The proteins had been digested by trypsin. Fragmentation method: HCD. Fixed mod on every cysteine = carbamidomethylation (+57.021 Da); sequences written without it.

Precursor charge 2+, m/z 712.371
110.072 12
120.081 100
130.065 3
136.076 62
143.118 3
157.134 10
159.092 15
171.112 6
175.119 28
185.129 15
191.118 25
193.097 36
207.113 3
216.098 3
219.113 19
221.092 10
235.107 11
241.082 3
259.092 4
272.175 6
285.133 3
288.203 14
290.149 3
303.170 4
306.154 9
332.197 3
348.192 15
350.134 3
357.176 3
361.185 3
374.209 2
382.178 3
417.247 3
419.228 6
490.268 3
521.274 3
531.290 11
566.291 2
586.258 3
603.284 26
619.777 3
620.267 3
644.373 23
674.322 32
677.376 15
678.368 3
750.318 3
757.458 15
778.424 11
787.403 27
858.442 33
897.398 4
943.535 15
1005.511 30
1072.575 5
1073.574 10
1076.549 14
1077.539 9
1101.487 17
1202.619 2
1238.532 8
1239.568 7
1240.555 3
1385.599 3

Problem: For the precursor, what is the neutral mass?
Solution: 1422.727 Da, found by subtracting 1.00728 from the m/z and multiplying the difference by 2.

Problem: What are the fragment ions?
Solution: 175.119: y1; 603.284: y5; 674.322: y6; 787.403: y7; 858.442: y8; 1005.511: y9; 1076.549: y10; 185.129: b2; 348.192: b3; 419.228: b4; 566.291: b5; 586.258: y5-NH3; 157.134: a2; 191.118: int AF-CO; 207.113: int AY-CO; 219.113: int AF; 235.107: int AY; 290.149: int AFA; 332.197: int FAL; 382.178: int YAF; 120.081: immonium F; 136.076: immonium Y

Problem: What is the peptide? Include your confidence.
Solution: LAYAFALAGNQER
Chance of being right: 0.99
Also possible: n/a

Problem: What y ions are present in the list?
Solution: y1, y5, y6, y7, y8, y9 and y10.

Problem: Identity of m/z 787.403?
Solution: m/z: 787.403 | Ion: y7 | Description: the last 7 residues (LAGNQER), charge 1+